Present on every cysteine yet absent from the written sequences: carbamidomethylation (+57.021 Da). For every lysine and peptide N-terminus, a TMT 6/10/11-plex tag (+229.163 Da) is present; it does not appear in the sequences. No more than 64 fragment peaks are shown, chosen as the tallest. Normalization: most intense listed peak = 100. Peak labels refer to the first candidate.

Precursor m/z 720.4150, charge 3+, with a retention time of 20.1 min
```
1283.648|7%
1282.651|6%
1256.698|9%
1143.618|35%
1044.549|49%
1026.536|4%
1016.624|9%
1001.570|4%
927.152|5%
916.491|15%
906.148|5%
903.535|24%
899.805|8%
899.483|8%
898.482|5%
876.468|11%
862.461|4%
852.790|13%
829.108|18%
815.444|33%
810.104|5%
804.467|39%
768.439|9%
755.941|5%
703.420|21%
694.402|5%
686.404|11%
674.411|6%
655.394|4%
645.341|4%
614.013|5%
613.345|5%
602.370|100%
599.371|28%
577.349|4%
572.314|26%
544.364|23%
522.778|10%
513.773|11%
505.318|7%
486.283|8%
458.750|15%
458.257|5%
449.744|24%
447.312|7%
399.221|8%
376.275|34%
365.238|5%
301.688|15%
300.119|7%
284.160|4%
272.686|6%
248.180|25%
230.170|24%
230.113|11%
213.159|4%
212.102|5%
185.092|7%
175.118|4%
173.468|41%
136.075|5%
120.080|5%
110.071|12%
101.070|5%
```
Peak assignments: y1 = 376.28, y2 = 505.32, y3 = 602.37, y3^2 = 301.69, y4 = 703.42, y5 = 804.47, y6 = 903.54, y7 = 1016.62, b2 = 486.28, b3 = 599.37, b4 = 686.40, b5 = 815.44, b6 = 916.49, b7 = 1044.55, b8 = 1143.62, b9 = 1256.70, b6-H2O = 898.48, b7-H2O = 1026.54, int TQ-H2O = 212.10, int VI = 213.16, int TQ = 230.11, int VTTP = 399.22, Q immonium = 101.07, cleaved tag = 230.17
Proposed peptides:
1. QQISETQVIVTTPEK	0.99
Mods: only the fixed ones | Monoisotopic mass: 2158.2251 Da | Share of listed intensity explained: 57% | Cleavages seen: 13 of 14 | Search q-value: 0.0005 | From protein: RNA helicase (CTHT_0009470, G0S0B9) | Residues: 626-640 | Measured neutral mass: 2158.223 Da

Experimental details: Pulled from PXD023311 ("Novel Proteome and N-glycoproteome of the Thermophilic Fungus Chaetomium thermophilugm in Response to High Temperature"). The sample material stems from Thermochaetoides thermophila. Sample details: strain: CGMCC 3.17990; material: mycelium; medium: CCM medium; time: 3 days growth; temperature: 30, 50 and 55 °C mixed in one TMT set; fraction: 16. For digestion, trypsin was used. These are HCD spectra acquired on Q Exactive Plus.